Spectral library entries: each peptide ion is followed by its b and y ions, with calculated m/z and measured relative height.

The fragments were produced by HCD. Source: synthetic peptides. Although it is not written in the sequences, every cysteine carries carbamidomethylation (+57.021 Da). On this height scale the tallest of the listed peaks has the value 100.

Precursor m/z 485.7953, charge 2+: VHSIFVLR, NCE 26
175.119 | 4 y1; 237.135 | 58 b2; 288.203 | 1 y2; 324.167 | 7 b3; 387.271 | 1 y3
436.261 | 59 y7^2; 437.251 | 1 b4; 534.340 | 9 y4; 584.319 | 1 b5; 647.424 | 14 y5
683.388 | 1 b6; 734.456 | 100 y6; 796.472 | 1 b7; 871.515 | 2 y7

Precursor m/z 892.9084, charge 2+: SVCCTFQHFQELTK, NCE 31
147.113 | 48 y1; 187.108 | 41 b2; 248.160 | 100 y2; 347.138 | 60 b3; 361.245 | 45 y3
490.287 | 30 y4; 589.304 | 4 y9^2; 608.217 | 6 b5; 618.346 | 31 y5; 639.828 | 3 y10^2
712.790 | 6 b11^2; 719.843 | 16 y11^2; 765.414 | 55 y6; 799.858 | 73 y12^2; 849.392 | 5 y13^2
902.473 | 74 y7; 1020.403 | 18 b8; 1030.532 | 36 y8; 1167.471 | 15 b9; 1177.600 | 39 y9
1278.648 | 32 y10; 1295.530 | 14 b10; 1424.572 | 22 b11; 1438.678 | 24 y11; 1537.656 | 14 b12
1598.709 | 10 y12

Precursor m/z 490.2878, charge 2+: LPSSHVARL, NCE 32
132.102 | 1 y1; 211.144 | 6 b2; 288.203 | 2 y2; 298.187 | 7 y5^2; 341.703 | 10 y6^2
359.240 | 7 y3; 385.219 | 14 y7^2; 424.741 | 10 b8^2; 433.746 | 100 y8^2; 458.309 | 14 y4
522.267 | 1 b5; 595.367 | 12 y5; 621.336 | 1 b6; 682.399 | 18 y6; 692.373 | 1 b7
769.432 | 52 y7; 848.474 | 1 b8; 866.484 | 23 y8

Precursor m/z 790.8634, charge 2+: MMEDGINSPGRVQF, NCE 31
166.086 | 1 y1; 263.088 | 29 b2; 294.145 | 5 y2; 392.131 | 10 b3; 507.158 | 9 b4
549.314 | 2 y4; 564.179 | 10 b5; 594.760 | 1 b11^2; 606.336 | 5 y5; 659.823 | 2 y12^2
677.263 | 6 b6; 703.389 | 77 y6; 708.324 | 1 b13^2; 790.421 | 64 y7; 878.338 | 5 b8
904.464 | 100 y8; 1017.548 | 12 y9; 1074.569 | 27 y10; 1188.514 | 8 b11; 1189.596 | 25 y11
1287.582 | 6 b12; 1318.639 | 22 y12

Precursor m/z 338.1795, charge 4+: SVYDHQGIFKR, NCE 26
175.119 | 30 y1; 187.108 | 14 b2; 225.645 | 12 y3^2; 282.187 | 3 y4^2; 295.840 | 18 y7^3
303.214 | 33 y2; 310.698 | 4 y5^2; 334.182 | 15 y8^3; 374.727 | 5 y6^2; 388.537 | 100 y9^3
421.560 | 8 y10^3; 443.256 | 77 y7^2; 450.282 | 59 y3; 500.770 | 87 y8^2; 563.366 | 6 y4
582.301 | 36 y9^2; 620.388 | 31 y5; 748.446 | 28 y6

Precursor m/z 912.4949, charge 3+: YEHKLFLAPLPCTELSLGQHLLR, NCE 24
175.119 | 8 y1; 288.203 | 7 y2; 430.172 | 12 b3; 538.346 | 11 y4; 550.300 | 17 b9^2
558.267 | 16 b4; 606.842 | 14 b10^2; 671.351 | 13 b5; 723.426 | 18 y6; 762.404 | 100 y13^2
818.420 | 12 b6; 836.510 | 11 y7; 850.429 | 13 b14^2; 867.472 | 45 y15^2; 902.991 | 31 y16^2
906.971 | 6 b15^2; 923.542 | 25 y8; 931.504 | 14 b7; 950.487 | 5 b16^2; 959.533 | 11 y17^2
1002.541 | 33 b8; 1007.029 | 8 b17^2; 1033.067 | 23 y18^2; 1036.626 | 10 y9; 1089.609 | 12 y19^2
1165.669 | 8 y10; 1212.678 | 25 b10; 1523.800 | 19 y13

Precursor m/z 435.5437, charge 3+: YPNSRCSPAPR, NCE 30
175.119 | 3 y1; 220.634 | 2 y4^2; 261.123 | 1 b2; 272.172 | 3 y2; 343.209 | 1 y3
422.216 | 1 y7^2; 440.262 | 9 y4; 465.732 | 13 y8^2; 522.754 | 55 y9^2; 527.294 | 2 y5
571.280 | 100 y10^2; 687.324 | 3 y6

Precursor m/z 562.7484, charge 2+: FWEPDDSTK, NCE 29
147.113 | 2 y1; 248.160 | 3 y2; 331.653 | 1 y6^2; 334.155 | 49 b2; 335.193 | 7 y3
450.219 | 9 y4; 463.198 | 8 b3; 489.214 | 2 y8^2; 565.246 | 5 y5; 662.299 | 100 y6
791.342 | 59 y7; 977.421 | 13 y8

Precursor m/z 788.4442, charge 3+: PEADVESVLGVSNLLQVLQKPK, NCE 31
147.113 | 6 y1; 227.103 | 100 b2; 244.166 | 61 y2; 298.140 | 50 b3; 372.261 | 34 y3
413.167 | 71 b4; 477.311 | 7 y8^2; 500.319 | 22 y4; 512.235 | 38 b5; 533.853 | 5 y9^2
590.874 | 6 y10^2; 613.403 | 37 y5; 634.390 | 10 y11^2; 641.278 | 29 b6; 712.472 | 43 y6
728.310 | 15 b7; 768.977 | 27 y14^2; 818.511 | 8 y15^2; 827.378 | 25 b8; 840.530 | 40 y7
862.027 | 21 y16^2; 926.549 | 35 y17^2; 940.462 | 15 b9; 953.614 | 45 y8; 976.083 | 12 y18^2
997.484 | 21 b10; 1033.596 | 13 y19^2; 1066.698 | 12 y9; 1069.115 | 29 y20^2; 1096.552 | 10 b11
1133.636 | 5 y21^2; 1180.741 | 12 y10; 1267.773 | 32 y11; 1297.627 | 5 b13; 1366.842 | 5 y12
1410.711 | 4 b14; 1423.863 | 22 y13; 1536.947 | 6 y14

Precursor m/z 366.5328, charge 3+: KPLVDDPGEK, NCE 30
147.113 | 38 y1; 215.618 | 41 y4^2; 226.155 | 26 b2; 276.155 | 4 y2; 333.177 | 48 y3
339.239 | 45 b3; 430.230 | 100 y4; 438.307 | 35 b4; 545.257 | 3 y5; 553.334 | 27 b5
668.361 | 17 b6

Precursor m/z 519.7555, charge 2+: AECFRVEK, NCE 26
147.113 | 34 y1; 201.087 | 48 b2; 276.155 | 9 y2; 332.647 | 1 b5^2; 361.118 | 14 b3
375.224 | 4 y3; 382.181 | 1 b6^2; 419.716 | 87 y6^2; 446.703 | 5 b7^2; 484.237 | 43 y7^2
531.325 | 13 y4; 664.287 | 12 b5; 678.393 | 33 y5; 763.356 | 16 b6; 838.424 | 100 y6
892.398 | 56 b7; 967.467 | 6 y7